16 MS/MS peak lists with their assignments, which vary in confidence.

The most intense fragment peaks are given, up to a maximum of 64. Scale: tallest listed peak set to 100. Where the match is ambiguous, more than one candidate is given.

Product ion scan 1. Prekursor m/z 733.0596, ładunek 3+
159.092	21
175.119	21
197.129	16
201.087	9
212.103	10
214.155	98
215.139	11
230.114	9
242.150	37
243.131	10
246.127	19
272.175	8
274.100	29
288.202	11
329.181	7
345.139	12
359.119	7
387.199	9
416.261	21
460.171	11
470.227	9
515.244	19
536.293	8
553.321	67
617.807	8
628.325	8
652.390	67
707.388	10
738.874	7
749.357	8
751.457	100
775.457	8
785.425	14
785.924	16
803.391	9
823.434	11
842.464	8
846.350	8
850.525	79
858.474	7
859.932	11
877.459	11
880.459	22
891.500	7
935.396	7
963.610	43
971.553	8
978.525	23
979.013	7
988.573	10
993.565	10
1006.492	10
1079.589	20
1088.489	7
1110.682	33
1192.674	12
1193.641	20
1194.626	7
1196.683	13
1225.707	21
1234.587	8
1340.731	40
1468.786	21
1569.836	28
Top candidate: [Carbamidomethyl]-LASGEITQDDFLVVVHQIR
Confidence in the match: more likely than not, 70%
Could also be: none in contention
Assignments: 751.457 (y6), 214.155 (a2), 850.525 (y7), 553.321 (y4), 652.390 (y5), 963.610 (y8), 1340.731 (y11), 242.150 (b2), 1110.682 (y9), 1569.836 (y13), 416.261 (y3), 175.119 (y1), 1225.707 (y10), 1468.786 (y12), 515.244 (b5), 197.129 (int(IT-18)), 785.924 (y13^2 iso1), 785.425 (y13^2), 345.139 (int(TQD)), 215.139 (int(IT)), 460.171 (int(TQDD)), 288.202 (y2), 243.131 (int(EI)), 212.103 (int(TQ-18)), 230.114 (int(TQ)), 628.325 (b6), 536.293 (y4-17), 359.119 (int(QDD)), 329.181 (b3)

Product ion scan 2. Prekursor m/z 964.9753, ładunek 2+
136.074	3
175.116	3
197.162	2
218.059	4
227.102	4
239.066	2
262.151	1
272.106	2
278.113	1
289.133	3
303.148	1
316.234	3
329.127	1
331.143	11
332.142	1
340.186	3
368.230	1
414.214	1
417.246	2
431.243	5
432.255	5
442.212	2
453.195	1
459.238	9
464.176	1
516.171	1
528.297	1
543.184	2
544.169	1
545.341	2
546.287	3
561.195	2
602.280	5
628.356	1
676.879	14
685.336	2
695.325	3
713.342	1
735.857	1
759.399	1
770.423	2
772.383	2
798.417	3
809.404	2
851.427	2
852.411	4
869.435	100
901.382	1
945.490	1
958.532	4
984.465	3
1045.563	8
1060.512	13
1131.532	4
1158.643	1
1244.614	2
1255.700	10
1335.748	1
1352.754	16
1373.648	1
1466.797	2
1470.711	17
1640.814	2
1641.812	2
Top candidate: KC[Carbamidomethyl]GLPEIFDPPEELER
Confidence in the match: almost certain, 99%
Could also be: none in contention
Modifications: carbamidomethylation on C2
Assignments: 869.435 (y7), 1470.711 (y12), 1060.512 (b9), 331.143 (int(C[Carbamidomethyl]GL)), 459.238 (b4), 602.280 (int(PEIFD)), 431.243 (a4), 852.411 (y7-17), 227.102 (int(PE)), 1131.532 (y9), 218.059 (int(C[Carbamidomethyl]G)), 798.417 (b7), 340.186 (int(LPE)), 289.133 (b2), 546.287 (y4), 984.465 (y8), 695.325 (int(PPEELE)), 442.212 (b4-17), 417.246 (y3), 1641.812 (y14 iso1), 1244.614 (y10), 851.427 (y7-18), 772.383 (y6), 272.106 (b2-17), 1640.814 (y14), 685.336 (b6), 770.423 (a7), 945.490 (b8), 453.195 (int(PPEE)), 735.857 (y12^2), 329.127 (b3-17), 1373.648 (y11)

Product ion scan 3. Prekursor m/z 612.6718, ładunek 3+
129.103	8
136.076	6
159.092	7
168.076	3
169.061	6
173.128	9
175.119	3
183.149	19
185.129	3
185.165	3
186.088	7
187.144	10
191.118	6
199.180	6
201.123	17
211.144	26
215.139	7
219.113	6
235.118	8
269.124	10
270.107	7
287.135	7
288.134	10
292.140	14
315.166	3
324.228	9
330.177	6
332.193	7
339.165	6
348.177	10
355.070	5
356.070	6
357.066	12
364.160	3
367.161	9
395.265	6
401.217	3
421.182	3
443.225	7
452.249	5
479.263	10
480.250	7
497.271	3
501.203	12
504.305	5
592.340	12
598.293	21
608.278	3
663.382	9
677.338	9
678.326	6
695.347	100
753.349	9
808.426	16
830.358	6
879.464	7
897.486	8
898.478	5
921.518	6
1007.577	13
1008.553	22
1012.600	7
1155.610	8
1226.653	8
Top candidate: unknown

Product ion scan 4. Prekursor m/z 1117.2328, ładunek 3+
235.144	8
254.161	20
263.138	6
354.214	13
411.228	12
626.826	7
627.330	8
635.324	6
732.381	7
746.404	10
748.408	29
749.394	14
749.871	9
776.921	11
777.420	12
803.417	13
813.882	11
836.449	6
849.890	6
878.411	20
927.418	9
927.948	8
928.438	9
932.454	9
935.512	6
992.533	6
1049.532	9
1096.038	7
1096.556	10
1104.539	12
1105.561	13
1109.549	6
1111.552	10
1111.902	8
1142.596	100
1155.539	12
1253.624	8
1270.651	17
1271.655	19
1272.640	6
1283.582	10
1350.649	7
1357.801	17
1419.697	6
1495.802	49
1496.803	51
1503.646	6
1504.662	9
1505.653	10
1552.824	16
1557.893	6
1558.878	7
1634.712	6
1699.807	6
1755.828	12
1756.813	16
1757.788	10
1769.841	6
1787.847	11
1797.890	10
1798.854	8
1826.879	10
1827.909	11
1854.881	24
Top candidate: RPH[Carbamidomethyl]NAIFVNFEDEEVPKQPLEAAAQTWR
Confidence in the match: less likely, 35%
Could also be: none in contention
Assignments: 1142.596 (y10), 1496.803 (y13 iso1), 1495.802 (y13), 748.408 (y13^2), 1854.881 (b15), 254.161 (b2), 878.411 (b14^2), 1271.655 (y11 iso1), 1270.651 (y11), 803.417 (y7), 354.214 (int(PKQ)), 1755.828 (b14), 1104.539 (b18^2), 813.882 (b13^2), 746.404 (b6), 1826.879 (a15), 1111.552 (precursor-17^3), 932.454 (y8), 1253.624 (y11-17), 627.330 (b10^2), 927.948 (b15^2), 732.381 (y6), 1350.649 (y23-17^2), 626.826 (y11-18^2), 1096.038 (b18-17^2), 992.533 (b8)

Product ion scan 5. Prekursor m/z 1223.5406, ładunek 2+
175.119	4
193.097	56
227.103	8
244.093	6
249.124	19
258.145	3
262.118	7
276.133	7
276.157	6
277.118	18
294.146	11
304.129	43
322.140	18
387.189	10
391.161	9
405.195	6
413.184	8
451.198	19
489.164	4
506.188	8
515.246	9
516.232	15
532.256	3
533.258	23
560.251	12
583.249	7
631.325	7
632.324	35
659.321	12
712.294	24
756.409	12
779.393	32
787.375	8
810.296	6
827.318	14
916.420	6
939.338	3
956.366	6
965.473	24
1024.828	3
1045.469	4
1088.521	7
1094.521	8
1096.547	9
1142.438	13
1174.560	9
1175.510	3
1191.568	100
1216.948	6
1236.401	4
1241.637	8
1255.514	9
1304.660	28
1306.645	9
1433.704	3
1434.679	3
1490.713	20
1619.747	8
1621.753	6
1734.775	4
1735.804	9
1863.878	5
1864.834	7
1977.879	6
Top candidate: [Carbamidomethyl]-YTFNEDEGELPEWFVQEEK
Confidence in the match: more likely than not, 75%
Could also be: none in contention
Assignments: 1191.568 (y9), 193.097 (a1), 304.129 (b2-18), 632.324 (y5), 779.393 (y6), 1304.660 (y10), 712.294 (b5), 965.473 (y7), 533.258 (y4), 1490.713 (y12), 249.124 (int(TF)), 451.198 (b3-18), 322.140 (b2), 516.232 (y4-17), 827.318 (b6), 1142.438 (b9), 560.251 (int(PEWF)), 659.321 (int(PEWFV)), 294.146 (a2), 387.189 (y3-18), 515.246 (y4-18), 391.161 (int(FNE)), 1255.514 (b10), 1174.560 (y9-17), 1619.747 (y13), 506.188 (int(FNED)), 1094.521 (y8), 227.103 (int(PE)), 413.184 (int(PEW)), 787.375 (int(PEWFVQ)), 583.249 (b4), 262.118 (int(FN)), 405.195 (y3), 244.093 (int(NE)), 810.296 (b6-17), 956.366 (b7), 1977.879 (y16), 276.157 (y2), 1734.775 (y14), 258.145 (y2-18), 939.338 (b7-17), 1433.704 (y11)

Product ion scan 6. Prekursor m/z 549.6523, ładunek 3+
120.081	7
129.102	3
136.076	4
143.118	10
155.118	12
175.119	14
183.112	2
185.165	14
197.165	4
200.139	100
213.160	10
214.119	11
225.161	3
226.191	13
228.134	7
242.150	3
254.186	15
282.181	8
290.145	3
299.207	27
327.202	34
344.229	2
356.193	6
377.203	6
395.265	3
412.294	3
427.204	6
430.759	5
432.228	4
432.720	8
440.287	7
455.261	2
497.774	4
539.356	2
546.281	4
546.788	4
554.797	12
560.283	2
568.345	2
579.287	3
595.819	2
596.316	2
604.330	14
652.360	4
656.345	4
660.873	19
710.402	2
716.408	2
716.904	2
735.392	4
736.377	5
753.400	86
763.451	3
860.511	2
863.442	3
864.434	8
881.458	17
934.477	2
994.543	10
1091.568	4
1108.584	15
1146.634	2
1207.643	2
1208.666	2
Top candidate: no reliable match

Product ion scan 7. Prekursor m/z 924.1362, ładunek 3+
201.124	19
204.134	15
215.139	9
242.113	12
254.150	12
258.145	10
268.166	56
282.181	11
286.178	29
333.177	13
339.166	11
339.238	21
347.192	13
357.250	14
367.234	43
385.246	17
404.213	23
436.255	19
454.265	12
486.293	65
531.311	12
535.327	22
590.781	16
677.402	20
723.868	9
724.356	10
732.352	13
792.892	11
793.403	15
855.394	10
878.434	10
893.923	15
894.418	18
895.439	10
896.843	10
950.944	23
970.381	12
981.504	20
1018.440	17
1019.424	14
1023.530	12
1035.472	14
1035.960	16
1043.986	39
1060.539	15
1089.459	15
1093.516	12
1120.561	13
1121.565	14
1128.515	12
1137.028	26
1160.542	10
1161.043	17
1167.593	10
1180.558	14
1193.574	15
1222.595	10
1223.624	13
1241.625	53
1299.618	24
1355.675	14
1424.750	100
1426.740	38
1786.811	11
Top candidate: LATVISVWNSDTQNPYH[Carbamidomethyl]QQALAEK
Confidence in the match: more likely than not, 65%
Could also be: LATVISVWNSDTQNPYHQQALAEK[Carbamidomethyl], less likely, 5%
The doubt is over which residue is modified.
Assignments under the best match: 268.166 (b3-18), 1241.625 (y10), 367.234 (b4-18), 1043.986 (y17^2), 286.178 (b3), 1137.028 (y19^2), 950.944 (y16^2), 981.504 (y8), 894.418 (y15^2 iso1), 385.246 (b4), 893.923 (y15^2), 1193.574 (y20^2), 1355.675 (y11), 357.250 (a4), 1035.472 (y17-17^2), 1223.624 (y10-18), 347.192 (y3), 1120.561 (b19^2), 531.311 (y5), 1093.516 (y18^2), 1128.515 (y19-17^2), 1786.811 (y15), 792.892 (y13^2), 258.145 (y2-18)

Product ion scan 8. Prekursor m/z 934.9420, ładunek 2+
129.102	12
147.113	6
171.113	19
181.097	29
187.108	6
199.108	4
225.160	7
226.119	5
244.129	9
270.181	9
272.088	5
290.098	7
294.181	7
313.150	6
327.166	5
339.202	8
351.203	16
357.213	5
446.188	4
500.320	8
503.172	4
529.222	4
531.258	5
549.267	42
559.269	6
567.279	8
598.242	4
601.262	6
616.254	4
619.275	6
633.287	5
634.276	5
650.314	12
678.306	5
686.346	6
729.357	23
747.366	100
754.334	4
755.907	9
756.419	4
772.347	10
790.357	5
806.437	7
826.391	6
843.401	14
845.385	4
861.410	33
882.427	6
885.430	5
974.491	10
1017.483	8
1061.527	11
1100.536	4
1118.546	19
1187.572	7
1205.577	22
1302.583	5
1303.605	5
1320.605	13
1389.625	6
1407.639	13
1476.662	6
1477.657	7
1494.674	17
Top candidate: unknown

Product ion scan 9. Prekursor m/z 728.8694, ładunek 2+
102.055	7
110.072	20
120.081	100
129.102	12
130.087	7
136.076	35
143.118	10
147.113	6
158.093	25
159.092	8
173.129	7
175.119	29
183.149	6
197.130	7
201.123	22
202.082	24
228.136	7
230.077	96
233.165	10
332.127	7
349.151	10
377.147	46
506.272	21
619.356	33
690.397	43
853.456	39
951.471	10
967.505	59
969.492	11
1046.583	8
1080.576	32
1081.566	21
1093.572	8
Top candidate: [Carbamidomethyl]-GDFLNYALSLMR
Confidence in the match: more likely than not, 65%
Could also be: GD[Carbamidomethyl]FLNYALSLMR, less likely, 10%
The doubt is over which residue is modified.
Assignments under the best match: 120.081 (imm F), 230.077 (b2), 967.505 (y8), 377.147 (b3), 690.397 (y6), 853.456 (y7), 136.076 (imm Y), 619.356 (y5), 1080.576 (y9), 175.119 (y1), 158.093 (y1-17), 202.082 (a2), 201.123 (int(LS)), 506.272 (y4), 951.471 (b8), 349.151 (a3), 173.129 (int(LS-28)), 228.136 (int(LN))

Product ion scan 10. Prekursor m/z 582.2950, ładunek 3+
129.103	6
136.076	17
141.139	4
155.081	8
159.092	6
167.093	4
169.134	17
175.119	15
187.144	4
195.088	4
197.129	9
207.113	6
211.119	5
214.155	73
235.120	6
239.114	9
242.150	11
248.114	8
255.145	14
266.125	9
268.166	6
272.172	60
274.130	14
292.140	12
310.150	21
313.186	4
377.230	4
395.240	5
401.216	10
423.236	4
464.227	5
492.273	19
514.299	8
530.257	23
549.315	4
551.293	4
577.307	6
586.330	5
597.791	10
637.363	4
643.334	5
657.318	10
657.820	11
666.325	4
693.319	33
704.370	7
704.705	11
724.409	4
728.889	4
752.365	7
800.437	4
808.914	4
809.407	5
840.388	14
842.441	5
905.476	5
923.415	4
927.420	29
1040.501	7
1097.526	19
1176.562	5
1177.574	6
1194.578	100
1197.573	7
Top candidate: [Carbamidomethyl]-ALATHPGISFYEEPR
Confidence in the match: highly likely, 90%
Could also be: none in contention
Modifications: carbamidomethylation on the N-terminus
Assignments: 1194.578 (y10), 214.155 (a2), 272.172 (y2), 693.319 (y5), 927.420 (y7), 530.257 (y4), 310.150 (int(ATH)), 1097.526 (y9), 136.076 (imm Y), 175.119 (y1), 840.388 (y6), 255.145 (y2-17), 292.140 (int(HPG)), 657.820 (y11-18^2 iso1), 242.150 (b2), 657.318 (y11-18^2), 597.791 (y10^2), 401.216 (y3), 239.114 (int(TH)), 155.081 (int(PG)), 752.365 (y13^2), 1040.501 (y8), 235.120 (int(HP)), 1177.574 (y10-18 iso1), 268.166 (int(PGI)), 211.119 (int(TH-28)), 1176.562 (y10-18), 905.476 (b9), 666.325 (y11^2), 313.186 (b3), 800.437 (b8-18), 551.293 (b5), 808.914 (y14^2), 423.236 (int(LATH))

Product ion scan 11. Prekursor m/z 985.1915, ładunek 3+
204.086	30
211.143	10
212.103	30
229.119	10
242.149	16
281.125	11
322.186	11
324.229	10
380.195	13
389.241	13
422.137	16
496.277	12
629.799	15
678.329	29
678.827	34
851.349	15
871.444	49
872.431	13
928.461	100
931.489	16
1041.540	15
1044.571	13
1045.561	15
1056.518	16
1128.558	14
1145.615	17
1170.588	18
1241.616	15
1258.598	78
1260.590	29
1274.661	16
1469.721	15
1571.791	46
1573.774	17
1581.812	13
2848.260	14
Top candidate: [Carbamidomethyl]-LAIIHC[Carbamidomethyl]AGYSDPILVQTLWQDIIEK
Confidence in the match: less likely, 25%
Could also be: none in contention
Assignments: 1258.598 (b11), 678.827 (b12^2 iso1), 678.329 (b12^2), 1145.615 (y9), 931.489 (y7), 1056.518 (b9), 1274.661 (b22-17^2), 242.149 (b2), 629.799 (b11^2), 1044.571 (y8), 1581.812 (b14), 389.241 (y3), 324.229 (int(PIL))

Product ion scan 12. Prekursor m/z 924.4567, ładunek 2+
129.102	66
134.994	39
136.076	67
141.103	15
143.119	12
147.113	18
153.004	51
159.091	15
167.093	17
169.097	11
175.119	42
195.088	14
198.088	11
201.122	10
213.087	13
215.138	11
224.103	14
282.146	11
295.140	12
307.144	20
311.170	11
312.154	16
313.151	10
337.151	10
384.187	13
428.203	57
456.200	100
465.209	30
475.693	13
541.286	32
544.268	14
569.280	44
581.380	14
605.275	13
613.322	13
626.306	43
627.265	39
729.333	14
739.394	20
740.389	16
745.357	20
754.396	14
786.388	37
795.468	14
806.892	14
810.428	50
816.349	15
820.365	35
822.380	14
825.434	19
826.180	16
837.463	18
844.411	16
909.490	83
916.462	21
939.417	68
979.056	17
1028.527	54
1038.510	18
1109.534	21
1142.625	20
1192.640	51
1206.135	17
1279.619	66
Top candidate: GFGH[Carbamidomethyl]IGIAVPDVYSAC[Carbamidomethyl]K
Confidence in the match: less likely, 35%
Could also be: [Carbamidomethyl]-GFGHIGIAVPDVYSAC[Carbamidomethyl]K, less likely, 35%
The doubt is over which residue is modified.
Assignments under the best match: 456.200 (b4), 909.490 (b9), 939.417 (y8), 136.076 (imm Y), 129.102 (y1-18), 1279.619 (y12), 428.203 (a4), 810.428 (b8), 569.280 (b5), 626.306 (b6), 541.286 (a5), 465.209 (y4), 1109.534 (y10), 307.144 (y2), 739.394 (b7), 147.113 (y1), 1038.510 (y9), 312.154 (int(VPD))

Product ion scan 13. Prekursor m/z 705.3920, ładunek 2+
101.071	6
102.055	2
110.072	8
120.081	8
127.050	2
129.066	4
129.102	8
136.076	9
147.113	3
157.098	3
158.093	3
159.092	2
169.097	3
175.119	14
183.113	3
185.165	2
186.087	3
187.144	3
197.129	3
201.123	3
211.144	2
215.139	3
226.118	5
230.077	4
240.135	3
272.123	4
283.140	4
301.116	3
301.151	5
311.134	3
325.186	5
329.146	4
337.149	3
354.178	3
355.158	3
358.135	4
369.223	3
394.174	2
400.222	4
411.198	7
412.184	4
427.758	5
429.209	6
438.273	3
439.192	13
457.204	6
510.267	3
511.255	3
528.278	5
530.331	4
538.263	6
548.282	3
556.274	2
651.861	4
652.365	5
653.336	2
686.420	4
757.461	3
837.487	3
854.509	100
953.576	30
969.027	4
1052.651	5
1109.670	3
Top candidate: GAGN[Deamidated]GVVPAGVILER
Confidence in the match: almost certain, 99%
Could also be: none in contention
Modifications: deamidation on N4
Assignments: 854.509 (y8), 953.576 (y9), 175.119 (y1), 439.192 (b6-18), 129.102 (int(GV-28)), 538.263 (b7-18), 457.204 (b6), 101.071 (a2), 429.209 (a6), 325.186 (int(VPAG)), 1052.651 (y10), 427.758 (y8^2), 226.118 (int(PAG)), 528.278 (a7), 329.146 (int(GN[Deamidated]GV)), 400.222 (y3-17), 129.066 (b2), 530.331 (y4), 358.135 (b5), 686.420 (y6), 272.123 (int(N[Deamidated]GV)), 230.077 (int(GN[Deamidated]G)), 757.461 (y7), 186.087 (b3), 1109.670 (y11), 301.116 (b4), 169.097 (int(PA)), 438.273 (int(PAGVI)), 157.098 (int(GV)), 197.129 (int(VP)), 158.093 (a3), 837.487 (y8-17), 102.055 (imm E), 556.274 (b7)

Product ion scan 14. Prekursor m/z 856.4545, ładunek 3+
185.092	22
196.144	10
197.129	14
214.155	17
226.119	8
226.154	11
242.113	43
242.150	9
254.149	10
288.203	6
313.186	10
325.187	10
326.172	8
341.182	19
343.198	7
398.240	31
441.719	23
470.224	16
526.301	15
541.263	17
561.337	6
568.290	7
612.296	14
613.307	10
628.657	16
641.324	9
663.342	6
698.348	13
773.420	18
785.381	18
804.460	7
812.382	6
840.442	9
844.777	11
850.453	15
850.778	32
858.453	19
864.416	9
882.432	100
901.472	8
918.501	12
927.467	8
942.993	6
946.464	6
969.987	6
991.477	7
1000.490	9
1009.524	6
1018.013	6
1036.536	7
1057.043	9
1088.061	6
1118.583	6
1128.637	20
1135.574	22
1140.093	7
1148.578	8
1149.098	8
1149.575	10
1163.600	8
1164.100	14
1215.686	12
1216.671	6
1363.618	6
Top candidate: QITIIDSPSFIVSPLNSSSALALR and a calcium ion in place of two protons (+37.947 Da), position not fixed by the fragments
Confidence in the match: about even, 40%
Could also be: none in contention
Assignments: 850.778 (precursor-17^3), 1128.637 (y11), 214.155 (a2), 850.453 (precursor-18^3), 1164.100 (y22^2 iso1), 918.501 (y9), 325.187 (b3-18), 242.150 (b2), 1163.600 (y22^2), 901.472 (y9-17), 326.172 (b3-17), 343.198 (b3), 991.477 (y19-17^2), 804.460 (y8), 288.203 (y2)

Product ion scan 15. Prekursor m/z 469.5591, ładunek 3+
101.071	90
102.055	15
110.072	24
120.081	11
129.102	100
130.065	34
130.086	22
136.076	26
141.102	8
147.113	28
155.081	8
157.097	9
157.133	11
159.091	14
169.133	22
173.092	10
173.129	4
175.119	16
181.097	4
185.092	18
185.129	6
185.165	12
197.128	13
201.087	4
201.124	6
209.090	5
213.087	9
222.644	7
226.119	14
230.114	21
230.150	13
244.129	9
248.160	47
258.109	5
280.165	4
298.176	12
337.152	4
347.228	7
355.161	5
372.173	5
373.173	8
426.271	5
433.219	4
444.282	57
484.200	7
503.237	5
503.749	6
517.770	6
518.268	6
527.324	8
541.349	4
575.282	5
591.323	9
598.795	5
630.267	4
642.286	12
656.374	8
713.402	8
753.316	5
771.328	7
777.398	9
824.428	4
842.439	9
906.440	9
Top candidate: [Carbamidomethyl]-AEDKEWM[Oxidation]PVTK
Confidence in the match: more likely than not, 65%
Could also be: AE[Carbamidomethyl]DKEWM[Oxidation]PVTK, less likely, 5%
The doubt is over which residue is modified.
Assignments under the best match: 129.102 (y1-18), 101.071 (a1), 444.282 (y4), 248.160 (y2), 147.113 (y1), 169.133 (int(PV-28)), 130.086 (y1-17), 230.114 (a2), 102.055 (imm E), 159.091 (imm W), 197.128 (int(PV)), 230.150 (y2-18), 298.176 (int(PVT)), 777.398 (y6), 842.439 (y7-64), 906.440 (y7), 591.323 (y5), 244.129 (int(DK)), 373.173 (int(EDK)), 713.402 (y6-64), 222.644 (y4^2), 484.200 (b4-17), 347.228 (y3), 201.124 (int(VT)), 518.268 (y8^2 iso1), 517.770 (y8^2), 575.282 (y9^2), 258.109 (b2), 426.271 (y4-18), 355.161 (int(EDK-18)), 173.129 (int(VT-28)), 280.165 (int(PVT-18)), 630.267 (b5)

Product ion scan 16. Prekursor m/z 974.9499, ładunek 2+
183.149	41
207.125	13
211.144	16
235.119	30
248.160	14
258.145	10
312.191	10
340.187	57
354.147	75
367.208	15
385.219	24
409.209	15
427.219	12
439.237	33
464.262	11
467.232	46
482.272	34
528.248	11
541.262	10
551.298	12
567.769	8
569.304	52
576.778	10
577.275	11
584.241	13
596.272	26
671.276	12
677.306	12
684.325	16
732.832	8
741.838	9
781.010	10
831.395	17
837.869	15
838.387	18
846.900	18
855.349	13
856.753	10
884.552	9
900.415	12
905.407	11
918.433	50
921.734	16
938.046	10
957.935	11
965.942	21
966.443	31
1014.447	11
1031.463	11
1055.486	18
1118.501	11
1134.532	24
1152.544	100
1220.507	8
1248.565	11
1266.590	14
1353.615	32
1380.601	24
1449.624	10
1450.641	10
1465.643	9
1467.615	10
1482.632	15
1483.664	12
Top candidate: C[Pyro-carbamidomethyl]LPIESNPHSFDSPHTK
Confidence in the match: more likely than not, 75%
Could also be: none in contention
Assignments: 1152.544 (y10), 354.147 (b3), 340.187 (int(PIE)), 569.304 (y5), 918.433 (y8), 467.232 (b4), 183.149 (int(LP-28)), 482.272 (y4), 439.237 (a4), 1353.615 (y12), 966.443 (precursor-17^2), 235.119 (int(PH)), 596.272 (b5), 385.219 (y3), 1134.532 (y10-18), 1380.601 (b12), 965.942 (precursor-18^2), 838.387 (y15-17^2), 1055.486 (y9), 846.900 (y15^2), 831.395 (y7), 684.325 (y6), 211.144 (int(LP)), 367.208 (y3-18), 1266.590 (y11), 248.160 (y2), 207.125 (int(PH-28)), 584.241 (int(PHSFD)), 677.306 (y12^2), 900.415 (y8-18), 551.298 (y5-18), 671.276 (int(PHSFDS)), 427.219 (int(PIES)), 1248.565 (y11-18), 1031.463 (b9), 528.248 (y9^2), 464.262 (y4-18), 1118.501 (b10), 577.275 (y10^2 iso1), 1014.447 (b9-17), 576.778 (y10^2), 541.262 (int(PIESN)), 1467.615 (b13), 1449.624 (b13-18), 1465.643 (y13-17), 741.838 (y13^2), 732.832 (y13-18^2), 567.769 (y10-18^2)

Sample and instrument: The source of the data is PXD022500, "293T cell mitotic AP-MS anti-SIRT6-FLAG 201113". Biological source: Homo sapiens. Sample conditions: strain: HEK293T; material: cells; treatment: paclitaxel (mitotic arrest); time: mitosis; medium: DMEM with 10% fetal bovine serum; extract: anti-FLAG immunoprecipitation, in-gel digest. Cleaved with trypsin. Fragmentation was carried out by HCD, with Q Exactive HF as the instrument.